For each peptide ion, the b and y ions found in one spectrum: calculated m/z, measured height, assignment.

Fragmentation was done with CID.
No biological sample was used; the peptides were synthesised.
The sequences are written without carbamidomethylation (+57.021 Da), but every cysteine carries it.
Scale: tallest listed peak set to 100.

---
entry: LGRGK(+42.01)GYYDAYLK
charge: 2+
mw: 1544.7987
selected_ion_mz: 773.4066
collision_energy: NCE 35
mzs: [260.1969, 327.2139, 384.2354, 387.7165, 423.2602, 468.2291, 469.2481, 494.2973, 496.7398, 526.7616, 554.3409, 562.2802, 609.3243, 610.3033, 611.3624, 643.8118, 688.3539, 700.3539, 716.8646, 935.4509, 937.4890, 992.4724, 1052.5160, 1123.5531, 1162.5779, 1219.5994, 1286.6165, 1399.7004]
intensities: [12, 4, 1, 2, 10, 2, 2, 52, 2, 8, 5, 14, 9, 1, 3, 16, 4, 6, 6, 2, 8, 7, 100, 33, 2, 6, 54, 44]
label: ["y2", "b3", "b4", "b7^2", "y3", "y7^2", "b8^2", "y4", "y8^2", "b9^2", "b5", "b10^2", "y5", "y10^2", "b6", "b11^2", "y11^2", "b12^2", "y12^2", "y7", "b8", "y8", "b9", "b10", "y9", "y10", "b11", "b12"]

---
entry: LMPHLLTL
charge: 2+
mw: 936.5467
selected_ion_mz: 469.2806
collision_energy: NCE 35
mzs: [233.1496, 245.1318, 346.2336, 347.2183, 403.7333, 412.7386, 479.2435, 592.3276, 693.4294, 705.4116, 806.4593, 824.4698]
intensities: [13, 25, 2, 3, 10, 10, 2, 3, 100, 19, 13, 3]
label: ["y2", "b2", "y3", "y6^2", "b7^2", "y7^2", "b4", "b5", "y6", "b6", "b7", "y7"]

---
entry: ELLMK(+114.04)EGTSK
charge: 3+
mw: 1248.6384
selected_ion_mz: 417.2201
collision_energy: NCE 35
mzs: [147.1128, 234.1448, 243.1339, 261.1319, 335.1925, 356.2180, 365.2018, 382.2009, 392.2140, 429.7231, 447.7211, 487.2585, 504.2632, 521.2566, 552.2737, 560.8052]
intensities: [2, 3, 7, 4, 7, 35, 3, 100, 62, 3, 29, 4, 24, 34, 1, 2]
label: ["y1", "y2", "b2", "y5^2", "y3", "b3", "b5^2", "y6^2", "y4", "b6^2", "y7^2", "b4", "y8^2", "y5", "b9^2", "y9^2"]

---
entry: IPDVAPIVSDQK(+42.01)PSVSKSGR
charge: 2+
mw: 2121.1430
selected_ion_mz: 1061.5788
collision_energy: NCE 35
mzs: [319.1725, 326.1711, 425.2395, 447.2674, 496.2766, 534.2994, 558.3120, 593.3293, 615.8255, 633.3679, 659.3415, 706.4134, 708.8757, 720.3999, 745.3985, 765.4177, 805.4818, 813.9441, 817.4526, 849.4626, 892.5139, 898.9969, 902.4962, 946.0122, 956.5104, 987.5582, 1005.0367, 1007.5408, 1115.6167, 1135.5994, 1230.6437, 1305.7048, 1317.6757, 1402.7577, 1416.7441, 1489.7897, 1529.8282, 1588.8582, 1626.8810, 1697.9181, 1803.9851, 1891.0171, 1912.0134, 1948.0386]
intensities: [3, 2, 3, 4, 14, 15, 1, 6, 2, 4, 3, 8, 9, 5, 1, 2, 17, 79, 98, 32, 2, 55, 2, 1, 51, 21, 41, 40, 68, 4, 19, 19, 75, 2, 32, 1, 6, 6, 100, 11, 3, 2, 3, 2]
label: ["y3", "b3", "b4", "y4", "b5", "y5", "y10^2", "b6", "y11^2", "y6", "y12^2", "b7", "y13^2", "y7", "b14^2", "y14^2", "b8", "y15^2", "y8", "y16^2", "b9", "y17^2", "b17^2", "b18^2", "y18^2", "y9", "y19^2", "b10", "y10", "b11", "y11", "b12", "y12", "b13", "y13", "b14", "y14", "b15", "y15", "y16", "b17", "b18", "y18", "b19"]

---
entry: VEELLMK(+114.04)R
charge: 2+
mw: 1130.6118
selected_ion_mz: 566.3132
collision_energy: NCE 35
mzs: [175.1190, 229.1183, 331.1943, 358.1609, 417.2568, 452.2577, 471.2449, 516.7789, 548.2973, 584.3290, 661.3814, 715.3695, 774.4655, 903.5081, 957.5074, 1032.5507]
intensities: [5, 24, 2, 22, 29, 14, 25, 11, 100, 14, 54, 9, 26, 42, 12, 2]
label: ["y1", "b2", "y4^2", "b3", "y2", "y6^2", "b4", "y7^2", "y3", "b5", "y4", "b6", "y5", "y6", "b7", "y7"]

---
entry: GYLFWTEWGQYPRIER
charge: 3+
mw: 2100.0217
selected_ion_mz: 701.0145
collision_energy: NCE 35
mzs: [221.0921, 334.1761, 335.7034, 417.2456, 481.2445, 509.7751, 573.3467, 602.8147, 667.3239, 670.3995, 717.8599, 768.3715, 810.8995, 884.4337, 897.4141, 899.4410, 940.9758, 963.9623, 1018.5428, 1083.4934, 1140.5149, 1268.5735]
intensities: [5, 15, 5, 11, 12, 19, 2, 17, 38, 4, 64, 4, 100, 87, 4, 2, 23, 2, 1, 4, 3, 2]
label: ["b2", "b3", "y5^2", "y3", "b4", "y8^2", "y4", "y9^2", "b5", "y5", "y11^2", "b6", "y12^2", "y13^2", "b7", "b14^2", "y14^2", "b15^2", "y8", "b8", "b9", "b10"]

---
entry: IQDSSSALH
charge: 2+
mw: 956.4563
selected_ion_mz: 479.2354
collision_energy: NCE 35
mzs: [156.0768, 242.1499, 340.1979, 357.1768, 358.6641, 422.6934, 427.2299, 444.2089, 514.2620, 601.2940, 689.3101, 716.3210, 802.3941, 844.3795]
intensities: [2, 33, 2, 8, 1, 15, 4, 3, 5, 11, 4, 100, 1, 4]
label: ["y1", "b2", "y3", "b3", "y7^2", "y8^2", "y4", "b4", "y5", "y6", "b7", "y7", "b8", "y8"]